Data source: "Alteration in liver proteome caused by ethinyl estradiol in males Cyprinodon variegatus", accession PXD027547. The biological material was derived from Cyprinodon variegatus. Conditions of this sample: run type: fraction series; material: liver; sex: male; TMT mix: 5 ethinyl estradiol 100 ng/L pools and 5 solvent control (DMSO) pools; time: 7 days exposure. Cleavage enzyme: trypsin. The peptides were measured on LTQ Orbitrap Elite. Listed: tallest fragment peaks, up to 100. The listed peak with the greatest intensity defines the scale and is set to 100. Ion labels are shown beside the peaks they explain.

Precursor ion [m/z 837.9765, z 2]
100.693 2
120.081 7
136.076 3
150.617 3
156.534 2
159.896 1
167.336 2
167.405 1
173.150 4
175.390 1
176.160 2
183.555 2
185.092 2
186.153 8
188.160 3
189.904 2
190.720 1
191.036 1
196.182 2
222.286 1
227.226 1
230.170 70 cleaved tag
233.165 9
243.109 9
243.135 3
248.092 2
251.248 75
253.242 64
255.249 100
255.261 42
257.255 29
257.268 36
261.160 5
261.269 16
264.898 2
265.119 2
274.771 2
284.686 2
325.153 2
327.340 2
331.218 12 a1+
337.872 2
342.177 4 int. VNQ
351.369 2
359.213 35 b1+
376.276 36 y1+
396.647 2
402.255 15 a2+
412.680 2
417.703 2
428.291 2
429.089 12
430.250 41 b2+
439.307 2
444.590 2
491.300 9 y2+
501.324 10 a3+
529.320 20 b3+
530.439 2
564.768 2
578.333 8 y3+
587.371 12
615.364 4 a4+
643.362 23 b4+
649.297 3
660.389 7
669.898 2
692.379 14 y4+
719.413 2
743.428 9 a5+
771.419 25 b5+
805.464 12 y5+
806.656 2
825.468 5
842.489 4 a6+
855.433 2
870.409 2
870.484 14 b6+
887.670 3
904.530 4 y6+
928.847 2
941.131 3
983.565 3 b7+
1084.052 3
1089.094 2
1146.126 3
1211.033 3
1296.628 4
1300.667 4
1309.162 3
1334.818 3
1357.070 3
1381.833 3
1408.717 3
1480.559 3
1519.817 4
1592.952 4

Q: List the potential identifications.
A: [TMT6plex]-EAVNQVLNSDK[TMT6plex] [99%]

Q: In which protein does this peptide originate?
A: Receptor expression-enhancing protein (A0A3Q2EC91), residues 172 to 182.

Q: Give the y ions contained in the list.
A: y1, y2, y3, y4, y5 and y6.

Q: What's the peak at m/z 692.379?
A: The signal at m/z 692.379 corresponds to y4+, namely the last 4 residues (NSDK), charge 1+.